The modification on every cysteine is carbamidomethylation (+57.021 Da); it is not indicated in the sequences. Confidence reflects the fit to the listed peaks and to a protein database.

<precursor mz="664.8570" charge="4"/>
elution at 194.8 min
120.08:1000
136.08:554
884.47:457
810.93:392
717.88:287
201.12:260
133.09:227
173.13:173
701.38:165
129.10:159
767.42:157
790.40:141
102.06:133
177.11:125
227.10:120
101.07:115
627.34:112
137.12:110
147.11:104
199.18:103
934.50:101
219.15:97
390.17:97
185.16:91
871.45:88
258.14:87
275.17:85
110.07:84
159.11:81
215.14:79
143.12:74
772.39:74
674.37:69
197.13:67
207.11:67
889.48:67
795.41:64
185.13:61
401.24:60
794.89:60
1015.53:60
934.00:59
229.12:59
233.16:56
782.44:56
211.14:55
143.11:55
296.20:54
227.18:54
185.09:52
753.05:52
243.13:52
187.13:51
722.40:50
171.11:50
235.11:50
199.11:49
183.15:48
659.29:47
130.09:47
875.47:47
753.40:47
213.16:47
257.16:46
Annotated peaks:
mz,ion
147.11,y1
275.17,y2
701.38,y6
674.37,y11^2
717.88,y12^2
767.42,y13^2
810.93,y14^2
884.47,y15^2
934.00,y16^2
1015.53,y17^2
201.12,b2
401.24,b4
627.34,b6
790.40,b7
129.10,y1-H2O
130.09,y1-NH3
257.16,y2-H2O
258.14,y2-NH3
875.47,y15-H2O^2
296.20,b3-H2O
772.39,b7-H2O
871.45,b8-H2O
173.13,a2
183.15,internal LP-CO
185.09,internal SP
199.11,internal PE-CO
207.11,internal FS-CO
211.14,internal LP
215.14,internal EL-CO
227.10,internal PE
235.11,internal FS
243.13,internal EL
390.17,internal PEY
101.07,Q immonium
102.06,E immonium
120.08,F immonium
136.08,Y immonium
934.50,y16^2 M+1
Possible identities: {"ISLSPEYVFSVSTFRELPSLEQK": 0.99}
Modifications: none
Molecular formula: C122H190N28O38
Precursor mass error: +7.3 ppm
Source protein: Collagen alpha-3(VI) chain (COL6A3, P12111)
Location: 1381-1403
Precursor neutral mass: 2655.399 Da
Order not shown by the fragments: I1-S2, L3-S4, P5-E6, T13-L17, P18-E21

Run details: Organism(s): Homo sapiens. Enzyme: trypsin. Fragmentation by HCD.